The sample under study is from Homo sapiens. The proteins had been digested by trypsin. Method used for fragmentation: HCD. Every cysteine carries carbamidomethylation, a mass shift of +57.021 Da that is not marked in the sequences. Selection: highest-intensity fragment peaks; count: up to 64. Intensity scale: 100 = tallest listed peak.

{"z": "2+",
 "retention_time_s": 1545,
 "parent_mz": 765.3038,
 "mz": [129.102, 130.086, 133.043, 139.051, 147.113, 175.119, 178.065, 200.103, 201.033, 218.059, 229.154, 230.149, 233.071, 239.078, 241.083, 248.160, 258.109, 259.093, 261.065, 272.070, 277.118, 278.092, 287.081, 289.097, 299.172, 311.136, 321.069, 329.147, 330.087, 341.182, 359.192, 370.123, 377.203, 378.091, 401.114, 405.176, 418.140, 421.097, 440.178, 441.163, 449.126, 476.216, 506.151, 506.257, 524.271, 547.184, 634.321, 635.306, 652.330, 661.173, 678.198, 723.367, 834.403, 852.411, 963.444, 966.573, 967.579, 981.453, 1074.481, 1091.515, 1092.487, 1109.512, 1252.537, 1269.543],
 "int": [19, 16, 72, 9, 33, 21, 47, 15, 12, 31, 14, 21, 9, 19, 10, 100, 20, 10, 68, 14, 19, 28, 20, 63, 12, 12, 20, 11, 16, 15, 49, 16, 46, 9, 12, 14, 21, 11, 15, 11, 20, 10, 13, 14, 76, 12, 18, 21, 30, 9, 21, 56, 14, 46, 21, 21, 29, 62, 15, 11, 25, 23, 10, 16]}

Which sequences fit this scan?
(+43.01)-GCCQEEAQFETK [firm, 99%]

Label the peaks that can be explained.
147.113,y1
248.160,y2
377.203,y3
524.271,y4
652.330,y5
723.367,y6
852.411,y7
981.453,y8
1109.512,y9
1269.543,y10
261.065,b2
421.097,b3
678.198,b5
129.102,y1-18
130.086,y1-17
230.149,y2-18
359.192,y3-18
506.257,y4-18
634.321,y5-18
635.306,y5-17
834.403,y7-18
963.444,y8-18
1092.487,y9-17
661.173,b5-17
233.071,a2
200.103,internal-AQ
241.083,internal-EE-18
258.109,internal-QE
259.093,internal-EE
277.118,internal-FE
289.097,internal-CQ
311.136,internal-EAQ-18
321.069,internal-CC
329.147,internal-EAQ
405.176,internal-QFE
418.140,internal-CQE
449.126,internal-CCQ
476.216,internal-EAQF
547.184,internal-CQEE
133.043,imm C(cam)

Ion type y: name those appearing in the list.
y1, y2, y3, y4, y5, y6, y7, y8, y9 and y10.

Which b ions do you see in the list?
b2, b3 and b5.

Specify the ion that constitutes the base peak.
m/z 248.160 is due to y2, that is, the last 2 residues (TK), charge 1+.